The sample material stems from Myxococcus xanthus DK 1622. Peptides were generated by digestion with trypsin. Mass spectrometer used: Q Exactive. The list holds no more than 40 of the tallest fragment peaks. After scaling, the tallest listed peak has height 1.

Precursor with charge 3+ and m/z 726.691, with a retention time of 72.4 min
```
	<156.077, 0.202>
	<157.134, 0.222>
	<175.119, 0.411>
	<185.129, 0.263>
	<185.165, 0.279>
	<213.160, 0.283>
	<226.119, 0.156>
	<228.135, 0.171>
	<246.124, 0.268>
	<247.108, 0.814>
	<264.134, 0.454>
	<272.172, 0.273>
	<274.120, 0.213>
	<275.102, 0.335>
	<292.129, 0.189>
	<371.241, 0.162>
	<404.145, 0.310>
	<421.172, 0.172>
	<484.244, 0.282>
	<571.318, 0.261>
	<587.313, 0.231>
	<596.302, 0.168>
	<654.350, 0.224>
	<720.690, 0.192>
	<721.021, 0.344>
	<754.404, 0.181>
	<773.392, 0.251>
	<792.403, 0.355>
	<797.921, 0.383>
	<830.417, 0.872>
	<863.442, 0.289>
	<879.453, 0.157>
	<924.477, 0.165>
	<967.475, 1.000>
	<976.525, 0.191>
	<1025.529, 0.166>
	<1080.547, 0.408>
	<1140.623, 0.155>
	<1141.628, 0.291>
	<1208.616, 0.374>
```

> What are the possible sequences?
{"QYEYSSLVQIHGWSEVPR": "99%"}

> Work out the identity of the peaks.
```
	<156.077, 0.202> ?
	<157.134, 0.222> ?
	<175.119, 0.411> y1
	<185.129, 0.263> ?
	<185.165, 0.279> int LV-CO
	<213.160, 0.283> int LV
	<226.119, 0.156> ?
	<228.135, 0.171> int VQ
	<246.124, 0.268> ?
	<247.108, 0.814> ?
	<264.134, 0.454> a2
	<272.172, 0.273> y2
	<274.120, 0.213> b2-H2O
	<275.102, 0.335> b2-NH3
	<292.129, 0.189> b2
	<371.241, 0.162> y3
	<404.145, 0.310> b3-NH3
	<421.172, 0.172> b3
	<484.244, 0.282> y8++
	<571.318, 0.261> ?
	<587.313, 0.231> y5
	<596.302, 0.168> y10-NH3++
	<654.350, 0.224> y11++
	<720.690, 0.192> p-H2O+++
	<721.021, 0.344> p-NH3+++
	<754.404, 0.181> y13++
	<773.392, 0.251> y6
	<792.403, 0.355> ?
	<797.921, 0.383> y14++
	<830.417, 0.872> y7
	<863.442, 0.289> ?
	<879.453, 0.157> y15++
	<924.477, 0.165> ?
	<967.475, 1.000> y8
	<976.525, 0.191> ?
	<1025.529, 0.166> ?
	<1080.547, 0.408> ?
	<1140.623, 0.155> ?
	<1141.628, 0.291> ?
	<1208.616, 0.374> y10
```

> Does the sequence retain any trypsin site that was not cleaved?
None.

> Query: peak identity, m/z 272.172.
m/z 272.172: y2, the last 2 residues (PR), charge 1+.

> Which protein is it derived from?
Non-ribosomal peptide synthase (MXAN_4595, Q1D3L0), residues 327 to 344.